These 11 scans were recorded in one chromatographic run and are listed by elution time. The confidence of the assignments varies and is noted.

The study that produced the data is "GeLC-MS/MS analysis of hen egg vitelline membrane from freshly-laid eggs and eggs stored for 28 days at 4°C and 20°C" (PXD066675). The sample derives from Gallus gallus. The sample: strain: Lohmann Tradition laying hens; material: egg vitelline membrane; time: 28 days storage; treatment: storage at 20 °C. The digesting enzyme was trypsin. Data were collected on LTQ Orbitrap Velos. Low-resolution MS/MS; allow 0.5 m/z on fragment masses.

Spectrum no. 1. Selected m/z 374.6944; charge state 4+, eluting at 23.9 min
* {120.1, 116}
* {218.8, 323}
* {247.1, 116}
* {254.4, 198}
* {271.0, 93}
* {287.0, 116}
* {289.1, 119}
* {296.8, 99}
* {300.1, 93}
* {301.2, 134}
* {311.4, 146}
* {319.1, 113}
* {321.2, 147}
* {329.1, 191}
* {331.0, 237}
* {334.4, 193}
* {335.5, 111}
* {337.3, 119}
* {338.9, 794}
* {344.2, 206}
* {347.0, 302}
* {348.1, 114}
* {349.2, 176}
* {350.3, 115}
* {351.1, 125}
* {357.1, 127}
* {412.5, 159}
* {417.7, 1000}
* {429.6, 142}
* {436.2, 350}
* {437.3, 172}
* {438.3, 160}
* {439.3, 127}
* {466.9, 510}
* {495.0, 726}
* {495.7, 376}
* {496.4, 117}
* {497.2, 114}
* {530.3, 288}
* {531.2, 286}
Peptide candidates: no confident match

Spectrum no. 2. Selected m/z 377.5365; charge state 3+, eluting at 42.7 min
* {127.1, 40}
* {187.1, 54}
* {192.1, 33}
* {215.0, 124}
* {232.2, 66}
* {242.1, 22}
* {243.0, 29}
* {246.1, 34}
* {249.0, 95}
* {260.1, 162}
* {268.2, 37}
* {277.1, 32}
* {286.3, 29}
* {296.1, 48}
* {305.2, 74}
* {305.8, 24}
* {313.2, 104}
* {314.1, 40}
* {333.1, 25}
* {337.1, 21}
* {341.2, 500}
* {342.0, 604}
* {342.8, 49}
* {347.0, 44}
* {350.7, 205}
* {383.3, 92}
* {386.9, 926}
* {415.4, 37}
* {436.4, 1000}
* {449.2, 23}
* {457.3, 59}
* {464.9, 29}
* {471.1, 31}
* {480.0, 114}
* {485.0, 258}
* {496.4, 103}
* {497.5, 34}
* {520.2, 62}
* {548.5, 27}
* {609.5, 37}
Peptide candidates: no peptide assigned

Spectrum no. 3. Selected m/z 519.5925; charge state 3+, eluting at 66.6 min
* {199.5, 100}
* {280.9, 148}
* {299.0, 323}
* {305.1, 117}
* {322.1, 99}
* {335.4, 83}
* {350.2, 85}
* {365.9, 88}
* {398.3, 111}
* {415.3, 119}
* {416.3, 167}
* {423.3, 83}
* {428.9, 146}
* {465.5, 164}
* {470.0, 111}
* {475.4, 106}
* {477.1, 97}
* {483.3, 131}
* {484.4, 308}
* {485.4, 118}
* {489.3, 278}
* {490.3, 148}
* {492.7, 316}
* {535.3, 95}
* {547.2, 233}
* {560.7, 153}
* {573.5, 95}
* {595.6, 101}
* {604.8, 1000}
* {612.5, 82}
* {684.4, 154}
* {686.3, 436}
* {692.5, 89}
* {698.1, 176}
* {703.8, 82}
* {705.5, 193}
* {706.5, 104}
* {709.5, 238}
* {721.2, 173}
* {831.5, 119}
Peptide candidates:
  WYDVHFPTLHNK, probability 0.99
Modifications: none
Bond coverage: 6 of 11
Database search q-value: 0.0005
Fragment annotation:
  398.3 y3
  612.5 y5
  709.5 y6
  428.9 y7 2+
  604.8 y10 2+
  686.3 y11 2+
  350.2 b2

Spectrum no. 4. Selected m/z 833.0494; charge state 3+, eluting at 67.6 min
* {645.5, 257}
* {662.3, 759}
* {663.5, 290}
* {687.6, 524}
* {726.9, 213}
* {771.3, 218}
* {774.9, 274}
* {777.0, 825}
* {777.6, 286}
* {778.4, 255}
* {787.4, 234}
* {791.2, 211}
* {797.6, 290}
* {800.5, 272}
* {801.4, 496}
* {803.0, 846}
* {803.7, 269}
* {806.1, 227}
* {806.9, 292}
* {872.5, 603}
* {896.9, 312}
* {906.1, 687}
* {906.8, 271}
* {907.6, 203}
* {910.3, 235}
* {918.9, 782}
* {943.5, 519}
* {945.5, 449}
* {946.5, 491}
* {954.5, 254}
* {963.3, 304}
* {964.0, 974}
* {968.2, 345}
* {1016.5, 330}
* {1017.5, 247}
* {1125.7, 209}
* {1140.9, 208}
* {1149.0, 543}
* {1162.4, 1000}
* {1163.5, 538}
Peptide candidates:
  C[+57.0215]AALRDEEAFTSWAARPC[+57.0215]TER, probability 0.90
Modifications: carbamidomethylation on C1 and carbamidomethylation on C18
Bond coverage: 6 of 20
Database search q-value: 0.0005
Fragment annotation:
  662.3 y5
  777.0 y13 2+
  906.1 y15 2+
  963.3 y16 2+
  945.5 b8
  1016.5 b9
  918.9 b16 2+
  1162.4 b20 2+
  954.5 y16-H2O 2+
  663.5 y5 isotope
  1017.5 b9 isotope

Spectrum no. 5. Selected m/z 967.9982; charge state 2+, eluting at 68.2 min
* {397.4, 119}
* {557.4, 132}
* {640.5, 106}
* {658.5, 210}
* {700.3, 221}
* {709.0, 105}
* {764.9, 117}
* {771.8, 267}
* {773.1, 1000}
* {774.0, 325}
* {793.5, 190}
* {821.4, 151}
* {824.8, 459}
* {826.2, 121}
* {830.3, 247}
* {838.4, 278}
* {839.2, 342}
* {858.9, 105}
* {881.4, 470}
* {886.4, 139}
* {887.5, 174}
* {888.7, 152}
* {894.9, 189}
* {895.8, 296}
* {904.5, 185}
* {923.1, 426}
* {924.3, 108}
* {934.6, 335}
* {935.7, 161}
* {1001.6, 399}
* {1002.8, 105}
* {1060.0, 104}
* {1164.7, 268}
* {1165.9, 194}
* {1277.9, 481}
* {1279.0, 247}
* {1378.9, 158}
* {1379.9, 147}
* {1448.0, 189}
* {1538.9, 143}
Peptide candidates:
  FAGDNRNLIYITC[+57.0215]HLK, probability 0.99
Modifications: carbamidomethylation on C13
Bond coverage: 6 of 15
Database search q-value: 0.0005
Fragment annotation:
  397.4 y3
  557.4 y4
  658.5 y5
  934.6 y7
  773.1 y12 2+
  1001.6 b9
  1164.7 b10
  1277.9 b11
  1378.9 b12
  1538.9 b13
  640.5 y5-H2O
  894.9 y15 2+ or b15 2+
  935.7 y7 isotope
  1165.9 b10 isotope
  1279.0 b11 isotope
  1379.9 b12 isotope

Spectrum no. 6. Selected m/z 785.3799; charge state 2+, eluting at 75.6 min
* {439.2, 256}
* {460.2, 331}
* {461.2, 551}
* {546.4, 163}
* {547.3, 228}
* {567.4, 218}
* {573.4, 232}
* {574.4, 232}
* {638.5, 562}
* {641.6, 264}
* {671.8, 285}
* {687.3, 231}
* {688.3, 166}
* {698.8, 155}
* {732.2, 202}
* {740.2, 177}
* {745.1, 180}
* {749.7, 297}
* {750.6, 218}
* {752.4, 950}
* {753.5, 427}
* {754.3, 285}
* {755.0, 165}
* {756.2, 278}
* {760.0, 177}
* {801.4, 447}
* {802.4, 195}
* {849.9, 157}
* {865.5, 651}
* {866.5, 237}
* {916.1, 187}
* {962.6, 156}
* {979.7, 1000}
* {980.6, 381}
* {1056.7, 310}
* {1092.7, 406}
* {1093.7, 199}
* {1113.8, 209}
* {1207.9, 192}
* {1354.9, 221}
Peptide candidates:
  QSFDLNLNAQYEK, probability 0.99
Modifications: none
Bond coverage: 9 of 12
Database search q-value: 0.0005
Fragment annotation:
  439.2 y3
  567.4 y4
  638.5 y5
  752.4 y6
  865.5 y7
  979.7 y8
  1092.7 y9
  1207.9 y10
  1354.9 y11
  962.6 y8-NH3
  460.2 b4-H2O
  461.2 b4-NH3
  573.4 b5-H2O
  574.4 b5-NH3
  687.3 b6-H2O
  753.5 y6 isotope
  866.5 y7 isotope
  980.6 y8 isotope
  1093.7 y9 isotope

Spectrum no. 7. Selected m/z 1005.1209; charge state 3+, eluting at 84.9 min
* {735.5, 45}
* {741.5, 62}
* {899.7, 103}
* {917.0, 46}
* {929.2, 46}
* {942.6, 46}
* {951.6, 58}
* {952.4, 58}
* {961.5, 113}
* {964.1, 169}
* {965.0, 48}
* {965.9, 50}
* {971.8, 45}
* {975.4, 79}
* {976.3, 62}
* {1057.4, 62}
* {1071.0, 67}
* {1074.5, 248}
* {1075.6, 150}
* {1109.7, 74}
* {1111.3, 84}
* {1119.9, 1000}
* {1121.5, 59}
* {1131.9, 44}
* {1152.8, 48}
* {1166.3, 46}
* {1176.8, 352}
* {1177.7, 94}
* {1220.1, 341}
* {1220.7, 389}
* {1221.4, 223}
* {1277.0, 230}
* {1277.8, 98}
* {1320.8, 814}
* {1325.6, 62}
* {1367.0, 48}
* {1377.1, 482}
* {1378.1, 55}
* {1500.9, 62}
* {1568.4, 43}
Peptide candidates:
  TC[+57.0215]LSLSNPTLEC[+57.0215]HPTDIPIEGC[+57.0215]NC[+57.0215]PK, probability 0.90
Modifications: carbamidomethylation on C2, carbamidomethylation on C12, carbamidomethylation on C22 and carbamidomethylation on C24
Bond coverage: 11 of 25
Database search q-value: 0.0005
Fragment annotation:
  735.5 y6
  1074.5 y9
  1500.9 y13
  899.7 y15 2+
  964.1 y16 2+
  1119.9 y19 2+
  1176.8 y20 2+
  1220.1 y21 2+
  1277.0 y22 2+
  1377.1 y24 2+
  971.8 y25 3+
  961.5 b17-H2O 2+
  1075.6 y9 isotope

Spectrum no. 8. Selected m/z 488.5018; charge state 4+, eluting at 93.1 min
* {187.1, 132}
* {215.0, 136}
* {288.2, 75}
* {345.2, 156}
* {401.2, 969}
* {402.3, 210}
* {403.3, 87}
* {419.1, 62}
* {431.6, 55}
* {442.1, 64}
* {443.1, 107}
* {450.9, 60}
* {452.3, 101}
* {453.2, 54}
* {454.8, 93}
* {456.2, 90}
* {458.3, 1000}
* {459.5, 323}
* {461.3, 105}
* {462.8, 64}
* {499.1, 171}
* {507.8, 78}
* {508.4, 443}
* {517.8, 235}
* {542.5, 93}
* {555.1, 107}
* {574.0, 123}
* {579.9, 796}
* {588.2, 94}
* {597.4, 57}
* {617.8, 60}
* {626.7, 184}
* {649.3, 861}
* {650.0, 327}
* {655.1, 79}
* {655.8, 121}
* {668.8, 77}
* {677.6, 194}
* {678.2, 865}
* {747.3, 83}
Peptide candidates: unassigned

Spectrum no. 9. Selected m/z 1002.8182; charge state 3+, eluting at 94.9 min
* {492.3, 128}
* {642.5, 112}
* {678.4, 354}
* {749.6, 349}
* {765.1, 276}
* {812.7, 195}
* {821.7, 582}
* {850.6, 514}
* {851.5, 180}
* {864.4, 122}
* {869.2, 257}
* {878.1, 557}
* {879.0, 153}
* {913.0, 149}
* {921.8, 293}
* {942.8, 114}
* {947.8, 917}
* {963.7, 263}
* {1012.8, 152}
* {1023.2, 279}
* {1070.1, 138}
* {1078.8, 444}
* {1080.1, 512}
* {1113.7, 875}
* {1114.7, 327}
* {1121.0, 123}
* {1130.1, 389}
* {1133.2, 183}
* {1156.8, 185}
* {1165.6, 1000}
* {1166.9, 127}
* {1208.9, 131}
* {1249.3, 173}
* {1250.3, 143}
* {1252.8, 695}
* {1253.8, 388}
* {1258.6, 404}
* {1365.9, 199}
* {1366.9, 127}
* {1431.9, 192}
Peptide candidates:
  TPGSRNLC[+57.0215]NIPC[+57.0215]SALLSSDITASVNC[+57.0215]AK, probability 0.90
Modifications: carbamidomethylation on C8, carbamidomethylation on C12 and carbamidomethylation on C26
Bond coverage: 12 of 27
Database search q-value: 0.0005
Fragment annotation:
  492.3 y4
  678.4 y6
  749.6 y7
  850.6 y8
  963.7 y9
  1078.8 y10
  1165.6 y11
  1252.8 y12
  1365.9 y13
  947.8 y18 2+
  1113.7 b10
  765.1 b14 2+
  821.7 b15 2+
  878.1 b16 2+
  921.8 b17 2+
  1208.9 b23 2+
  1258.6 b24 2+
  812.7 b15-H2O 2+
  869.2 b16-H2O 2+
  1070.1 b20-H2O 2+
  1249.3 b24-H2O 2+
  851.5 y8 isotope
  1114.7 b10 isotope
  1253.8 y12 isotope
  1366.9 y13 isotope

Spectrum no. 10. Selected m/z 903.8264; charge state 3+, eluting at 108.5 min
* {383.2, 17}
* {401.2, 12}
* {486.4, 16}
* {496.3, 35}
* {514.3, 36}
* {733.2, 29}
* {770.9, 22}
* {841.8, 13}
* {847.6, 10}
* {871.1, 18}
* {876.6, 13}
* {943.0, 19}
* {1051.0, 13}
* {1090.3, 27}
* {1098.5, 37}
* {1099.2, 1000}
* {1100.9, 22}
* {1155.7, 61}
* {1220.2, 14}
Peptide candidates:
  GLTEIPTNLPETITEIRLEQNSIK, probability 0.60
  something unlisted, probability 0.40
Fragment annotation:
  1100.9 y9
  1098.5 y19 2+
  401.2 b4
  514.3 b5
  496.3 b5-H2O

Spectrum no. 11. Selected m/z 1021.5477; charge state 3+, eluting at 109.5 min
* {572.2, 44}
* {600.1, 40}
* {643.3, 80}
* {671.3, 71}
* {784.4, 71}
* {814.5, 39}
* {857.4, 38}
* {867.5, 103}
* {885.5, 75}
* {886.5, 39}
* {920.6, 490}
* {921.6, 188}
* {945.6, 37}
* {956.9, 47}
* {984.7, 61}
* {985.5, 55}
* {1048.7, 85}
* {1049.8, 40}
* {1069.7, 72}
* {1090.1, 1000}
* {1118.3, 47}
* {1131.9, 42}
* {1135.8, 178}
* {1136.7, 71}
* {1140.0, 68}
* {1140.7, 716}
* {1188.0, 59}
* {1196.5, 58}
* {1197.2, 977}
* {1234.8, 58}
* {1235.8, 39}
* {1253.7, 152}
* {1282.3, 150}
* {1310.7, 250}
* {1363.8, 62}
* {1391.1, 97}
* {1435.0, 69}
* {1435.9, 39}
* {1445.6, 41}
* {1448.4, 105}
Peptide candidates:
  APDC[+57.0215]GGILTPLGLSYLAEVSKPHAEVVLR, probability 0.90
Modifications: carbamidomethylation on C4
Bond coverage: 12 of 28
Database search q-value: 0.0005
Fragment annotation:
  920.6 y8
  1048.7 y9
  1135.8 y10
  1234.8 y11
  1363.8 y12
  1435.0 y13
  984.7 y18 2+
  1090.1 y20 2+
  1197.2 y22 2+
  1253.7 y23 2+
  1310.7 y25 2+
  671.3 b7
  784.4 b8
  885.5 b9
  867.5 b9-H2O
  643.3 a7
  886.5 b9 isotope
  921.6 y8 isotope
  1049.8 y9 isotope
  1136.7 y10 isotope
  1235.8 y11 isotope